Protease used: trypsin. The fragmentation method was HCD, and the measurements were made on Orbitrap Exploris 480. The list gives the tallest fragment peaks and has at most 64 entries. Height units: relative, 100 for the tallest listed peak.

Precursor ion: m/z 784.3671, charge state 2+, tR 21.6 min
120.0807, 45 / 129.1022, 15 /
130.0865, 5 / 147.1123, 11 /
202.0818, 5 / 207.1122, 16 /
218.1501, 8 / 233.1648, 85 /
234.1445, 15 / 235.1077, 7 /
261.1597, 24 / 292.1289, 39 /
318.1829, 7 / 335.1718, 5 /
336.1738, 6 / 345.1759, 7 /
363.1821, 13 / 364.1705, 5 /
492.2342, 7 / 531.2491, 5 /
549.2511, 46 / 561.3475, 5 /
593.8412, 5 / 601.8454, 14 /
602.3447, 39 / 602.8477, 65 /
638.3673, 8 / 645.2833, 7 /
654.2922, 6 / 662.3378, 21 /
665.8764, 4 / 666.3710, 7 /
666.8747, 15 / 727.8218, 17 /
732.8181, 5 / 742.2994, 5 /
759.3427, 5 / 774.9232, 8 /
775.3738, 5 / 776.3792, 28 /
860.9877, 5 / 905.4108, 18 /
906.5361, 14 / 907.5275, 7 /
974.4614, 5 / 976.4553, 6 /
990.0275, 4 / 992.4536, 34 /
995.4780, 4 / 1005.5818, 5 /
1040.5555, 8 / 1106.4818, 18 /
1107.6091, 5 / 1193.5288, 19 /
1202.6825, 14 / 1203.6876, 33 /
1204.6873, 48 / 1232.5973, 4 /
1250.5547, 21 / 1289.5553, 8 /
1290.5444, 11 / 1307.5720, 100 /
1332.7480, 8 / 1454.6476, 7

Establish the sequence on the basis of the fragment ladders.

Given a precursor m/z of 784.3671 and a charge of 2+, the neutral mass equals 1566.720 Da.

Reading the y ions from the C-terminus, with water plus a proton (19.018) as the start:
y1 147.1123: +128.0945 = K
y2 234.1445: +87.0322 = S
y3 363.1821: +129.0376 = E
y4 492.2342: +129.0521 = E
y5 549.2511: +57.0169 = G
y6 662.3378: +113.0867 = L/I
y7 776.3792: +114.0414 = N
y8 905.4108: +129.0316 = E
y9 992.4536: +87.0428 = S
y10 1106.4818: +114.0282 = N
y11 1193.5288: +87.0470 = S
y12 1250.5547: +57.0259 = G
y13 1307.5720: +57.0173 = G
y14 1454.6476: +147.0756 = F
Beyond the last y ion, up to the whole peptide (MH+): 113.08 = L/I

b series from the N-terminal end, starting value H+ (1.007):
b2 261.1597: +260.1524 = tentatively F + L/I, order unknown
b3 318.1829: +57.0232 = G

Peptide match LFGGSNSENLGEESK; calc. mass 1566.716 Da. The steps do not tell L from I, so the letters chosen there are not shown by the ladders.

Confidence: very strong, 99%
Annotation: 1307.5720 y13+, 233.1648 a2+, 549.2511 y5+, 120.0807 Imm-F, 992.4536 y9+, 776.3792 y7+, 261.1597 b2+, 1250.5547 y12+, 662.3378 y6+, 1193.5288 y11+, 1106.4818 y10+, 905.4108 y8+, 727.8218 y14++, 129.1022 y1-H2O+, 234.1445 y2+, 363.1821 y3+, 1290.5444 y13-NH3+, 147.1123 y1+, 1289.5553 y13-H2O+, 1454.6476 y14+, 645.2833 y13-H2O++, 318.1829 b3+, 492.2342 y4+, 345.1759 y3-H2O+, 654.2922 y13++, 531.2491 y5-H2O+, 759.3427 y7-NH3+, 974.4614 y9-H2O+, 775.3738 prec-H2O++, 202.0818 SN internal, 130.0865 y1-NH3+